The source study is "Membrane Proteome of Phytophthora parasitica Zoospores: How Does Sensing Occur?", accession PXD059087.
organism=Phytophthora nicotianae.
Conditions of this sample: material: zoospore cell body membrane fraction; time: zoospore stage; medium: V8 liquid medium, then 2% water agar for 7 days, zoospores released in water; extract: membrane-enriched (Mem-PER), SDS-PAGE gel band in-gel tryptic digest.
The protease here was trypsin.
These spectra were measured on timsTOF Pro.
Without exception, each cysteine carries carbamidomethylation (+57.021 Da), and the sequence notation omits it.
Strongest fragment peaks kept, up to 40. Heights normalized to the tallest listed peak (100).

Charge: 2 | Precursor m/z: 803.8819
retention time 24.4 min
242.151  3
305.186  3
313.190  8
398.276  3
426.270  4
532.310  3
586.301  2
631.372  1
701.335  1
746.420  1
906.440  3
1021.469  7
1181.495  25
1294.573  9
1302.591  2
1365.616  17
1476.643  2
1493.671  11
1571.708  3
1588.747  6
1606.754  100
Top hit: LQAICDCDVNLTGK, probability 99%
Elemental formula: C65H111N19O24S2 | Calculated monoisotopic mass: 1605.7491 Da | Error: +0.1 ppm | Observed mass: 1605.749 Da
Peak labels: [(305.186, "y3 +TGK"), (532.310, "y5 +NL"), (631.372, "y6 +V"), (906.440, "y8 +CD"), (1021.469, "y9 +D"), (1181.495, "y10 +C"), (1294.573, "y11 +I"), (1365.616, "y12 +A"), (1493.671, "y13 +Q"), (242.151, "b2 +LQ"), (313.190, "b3 +A"), (426.270, "b4 +I"), (586.301, "b5 +C"), (701.335, "b6 +D"), (1302.591, "b11"), (1476.643, "y13-NH3"), (398.276, "a4"), (1606.754, "precursor")]